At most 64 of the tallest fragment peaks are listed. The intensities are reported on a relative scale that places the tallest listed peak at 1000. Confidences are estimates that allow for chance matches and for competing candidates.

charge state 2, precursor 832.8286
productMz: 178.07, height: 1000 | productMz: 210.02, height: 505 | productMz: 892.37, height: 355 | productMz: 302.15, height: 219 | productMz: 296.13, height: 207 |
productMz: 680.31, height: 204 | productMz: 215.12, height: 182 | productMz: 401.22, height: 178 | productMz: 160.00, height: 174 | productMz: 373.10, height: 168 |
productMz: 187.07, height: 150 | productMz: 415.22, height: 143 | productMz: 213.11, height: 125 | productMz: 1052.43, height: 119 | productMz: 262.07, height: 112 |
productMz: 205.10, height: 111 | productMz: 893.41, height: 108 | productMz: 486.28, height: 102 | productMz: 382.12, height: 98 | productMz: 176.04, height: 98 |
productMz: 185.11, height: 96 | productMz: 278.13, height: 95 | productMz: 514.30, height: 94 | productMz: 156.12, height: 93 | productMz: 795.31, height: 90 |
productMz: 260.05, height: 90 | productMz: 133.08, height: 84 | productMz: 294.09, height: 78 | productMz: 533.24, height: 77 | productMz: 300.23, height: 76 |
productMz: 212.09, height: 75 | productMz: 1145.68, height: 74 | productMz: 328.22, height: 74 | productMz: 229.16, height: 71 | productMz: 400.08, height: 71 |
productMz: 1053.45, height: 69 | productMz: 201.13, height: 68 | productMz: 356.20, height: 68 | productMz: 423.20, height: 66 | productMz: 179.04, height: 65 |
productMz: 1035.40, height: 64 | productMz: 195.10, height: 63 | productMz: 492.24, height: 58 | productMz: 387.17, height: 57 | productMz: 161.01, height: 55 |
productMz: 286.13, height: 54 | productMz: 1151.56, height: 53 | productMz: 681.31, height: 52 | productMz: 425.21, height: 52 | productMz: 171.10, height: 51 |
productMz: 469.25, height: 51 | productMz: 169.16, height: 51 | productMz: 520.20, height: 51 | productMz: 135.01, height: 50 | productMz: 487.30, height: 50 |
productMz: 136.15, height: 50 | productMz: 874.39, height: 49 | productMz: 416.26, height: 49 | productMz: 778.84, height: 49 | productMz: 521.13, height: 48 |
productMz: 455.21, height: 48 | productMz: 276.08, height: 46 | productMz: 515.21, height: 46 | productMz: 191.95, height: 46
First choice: VDADLVC(cam)PDFC(cam)C(cam)GH
Confidence: secure
Monoisotopic mass: 1663.6429 Da; Mass error: -0.2 ppm; Matched intensity: 34%; Backbone bonds with an ion: 12 of 13
What each peak is: y1 (156.12), a2 (187.07), y2-H2O (195.10), y2 (213.11), b2 (215.12), b3 (286.13), y3-NH3 (356.20), y3 (373.10), b4 (401.22), a5 (486.28), b5 (514.30), y4 (533.24), y5 (680.31), y5 M+1 (681.31), y6 (795.31), y7-H2O (874.39), y7 (892.37), y7 M+1 (893.41), y8 (1052.43), y8 M+1 (1053.45), y9 (1151.56)

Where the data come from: The peptides result from digestion with trypsin. Fragmentation = HCD. Fragments were measured at unit resolution, so match them within 0.5 m/z.